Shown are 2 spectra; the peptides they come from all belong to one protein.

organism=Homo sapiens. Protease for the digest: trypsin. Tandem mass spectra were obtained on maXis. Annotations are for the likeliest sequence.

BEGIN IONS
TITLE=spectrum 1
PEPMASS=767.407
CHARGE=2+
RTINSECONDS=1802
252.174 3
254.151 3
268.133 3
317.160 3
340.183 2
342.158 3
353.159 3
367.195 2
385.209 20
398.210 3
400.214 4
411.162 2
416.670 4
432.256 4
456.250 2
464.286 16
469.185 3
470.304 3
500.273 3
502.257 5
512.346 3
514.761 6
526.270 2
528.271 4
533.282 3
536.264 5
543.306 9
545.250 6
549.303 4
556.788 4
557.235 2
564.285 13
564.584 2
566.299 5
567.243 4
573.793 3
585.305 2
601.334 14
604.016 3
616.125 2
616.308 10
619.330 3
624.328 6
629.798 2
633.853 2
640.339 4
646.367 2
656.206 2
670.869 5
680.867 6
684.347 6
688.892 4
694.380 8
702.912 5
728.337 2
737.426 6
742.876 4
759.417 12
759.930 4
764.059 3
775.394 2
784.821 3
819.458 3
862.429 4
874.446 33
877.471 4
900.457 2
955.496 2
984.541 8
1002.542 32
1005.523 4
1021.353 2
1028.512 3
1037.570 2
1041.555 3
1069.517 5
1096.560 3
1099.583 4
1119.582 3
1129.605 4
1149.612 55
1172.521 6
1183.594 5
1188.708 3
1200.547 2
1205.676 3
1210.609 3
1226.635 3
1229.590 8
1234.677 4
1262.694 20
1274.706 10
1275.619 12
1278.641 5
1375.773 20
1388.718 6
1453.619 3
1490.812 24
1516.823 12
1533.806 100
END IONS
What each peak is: HGF internal at 342.158, SAHG internal at 353.159, b3-H2O at 367.195, b3 at 385.209, DSAH internal at 411.162, y4 at 464.286, b10++ at 564.285, y10-H2O++ at 566.299, y7 at 759.417, b6 at 775.394, b7 at 862.429, y8 at 874.446, y9-H2O at 984.541, y9 at 1002.542, y10 at 1149.612, y11 at 1262.694, y12 at 1375.773, p at 1533.806
Sequence: [Carbamyl]-DLLFKDSAHGFLK
Chance of being right: 0.85
Other contenders: none

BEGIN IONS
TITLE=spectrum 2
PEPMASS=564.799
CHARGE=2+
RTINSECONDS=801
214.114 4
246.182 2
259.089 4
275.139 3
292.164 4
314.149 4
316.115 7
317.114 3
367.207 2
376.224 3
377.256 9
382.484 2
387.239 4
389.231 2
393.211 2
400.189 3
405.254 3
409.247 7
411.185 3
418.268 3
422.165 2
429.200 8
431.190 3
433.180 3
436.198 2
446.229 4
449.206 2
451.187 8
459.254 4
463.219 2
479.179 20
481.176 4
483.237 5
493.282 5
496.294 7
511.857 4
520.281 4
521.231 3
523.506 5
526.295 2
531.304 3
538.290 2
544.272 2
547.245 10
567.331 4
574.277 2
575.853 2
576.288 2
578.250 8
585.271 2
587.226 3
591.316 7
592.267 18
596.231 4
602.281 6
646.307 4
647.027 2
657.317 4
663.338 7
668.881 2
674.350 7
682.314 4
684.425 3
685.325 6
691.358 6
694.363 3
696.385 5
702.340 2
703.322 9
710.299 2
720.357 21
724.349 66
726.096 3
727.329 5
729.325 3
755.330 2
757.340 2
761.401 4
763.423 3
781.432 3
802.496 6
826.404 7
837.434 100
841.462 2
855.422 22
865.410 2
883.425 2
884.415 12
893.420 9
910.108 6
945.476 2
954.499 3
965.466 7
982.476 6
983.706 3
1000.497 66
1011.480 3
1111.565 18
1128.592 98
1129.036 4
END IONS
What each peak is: y2 at 246.182, b2-NH3 at 275.139, b2 at 292.164, GEE internal at 316.115, a3 at 377.256, b3-H2O at 387.239, b3 at 405.254, y3 at 409.247, LGEE internal at 429.200, YLGE internal at 463.219, GEEY internal at 479.179, b8-NH3++ at 483.237, y4-H2O at 520.281, y4 at 538.290, b5-NH3 at 574.277, b5 at 591.316, b6-H2O at 702.340, b6-NH3 at 703.322, b6 at 720.357, y6 at 724.349, y7 at 837.434, a7 at 855.422, b7-H2O at 865.410, b7 at 883.425, a8 at 954.499, b8-NH3 at 965.466, b8 at 982.476, y8 at 1000.497, p at 1128.592
Sequence: KYLGEEYVK
Chance of being right: 0.99
Other contenders: none

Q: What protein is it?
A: Serotransferrin (TF, P02787).

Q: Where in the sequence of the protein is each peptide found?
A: DLLFKDSAHGFLK (311-323), KYLGEEYVK (668-676).

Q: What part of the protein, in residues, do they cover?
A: They cover 3% of the protein, 22 of its 698 residues.